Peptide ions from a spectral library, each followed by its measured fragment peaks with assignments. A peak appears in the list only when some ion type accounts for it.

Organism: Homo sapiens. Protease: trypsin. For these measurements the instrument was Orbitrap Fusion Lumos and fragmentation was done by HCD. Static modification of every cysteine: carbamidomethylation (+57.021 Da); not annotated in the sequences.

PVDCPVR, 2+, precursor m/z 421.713
m=157.108 h=11 "y1-H2O", m=158.092 h=18 "y1-NH3"
m=169.133 h=891 "a2", m=175.119 h=181 "y1"
m=197.128 h=157 "b2", m=276.064 h=33 "internal-DC"
m=312.156 h=84 "b3", m=354.214 h=155 "y3-NH3"
m=357.159 h=26 "internal-CPV", m=371.240 h=182 "y3"
m=375.133 h=16 "internal-VDC", m=444.190 h=17 "a4"
m=472.186 h=39 "b4", m=513.263 h=34 "y4-H2O"
m=514.246 h=55 "y4-NH3", m=531.271 h=859 "y4"
m=629.276 h=33 "y5-NH3", m=646.297 h=1000 "y5"
m=728.344 h=27 "y6-NH3", m=745.365 h=621 "y6"
Chance of being right: 0.99

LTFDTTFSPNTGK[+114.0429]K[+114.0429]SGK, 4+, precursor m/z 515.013
m=185.092 h=51 "internal-SP", m=187.144 h=127 "a2"
m=204.134 h=61 "y2", m=207.113 h=88 "internal-FS-CO"
m=212.103 h=101 "internal-PN", m=215.139 h=112 "b2"
m=221.128 h=158 "internal-TF-CO", m=235.108 h=89 "internal-FS"
m=249.124 h=84 "internal-TF", m=263.103 h=54 "internal-FD"
m=291.166 h=127 "y3", m=344.195 h=59 "b3-H2O"
m=346.140 h=83 "internal-TFD-H2O", m=364.150 h=122 "internal-TFD"
m=382.207 h=77 "y9+++", m=467.261 h=65 "y7++"
m=477.234 h=73 "b4", m=524.282 h=98 "y8++"
m=533.302 h=120 "y4", m=560.274 h=82 "b5-H2O"
m=563.802 h=155 "y9-H2O++", m=564.297 h=172 "y9-NH3++"
m=572.806 h=1000 "y9++", m=578.283 h=54 "b5"
m=607.317 h=100 "y10-H2O++", m=616.322 h=426 "y10++"
m=661.318 h=120 "b6-H2O", m=679.329 h=53 "b6"
m=680.851 h=58 "y11-H2O++", m=689.854 h=122 "y11++"
m=690.359 h=135 "y11++ M+1", m=775.438 h=61 "y5"
m=832.461 h=185 "y6", m=933.505 h=222 "y7"
m=1047.544 h=136 "y8", m=1144.596 h=122 "y9"
Chance of being right: 0.90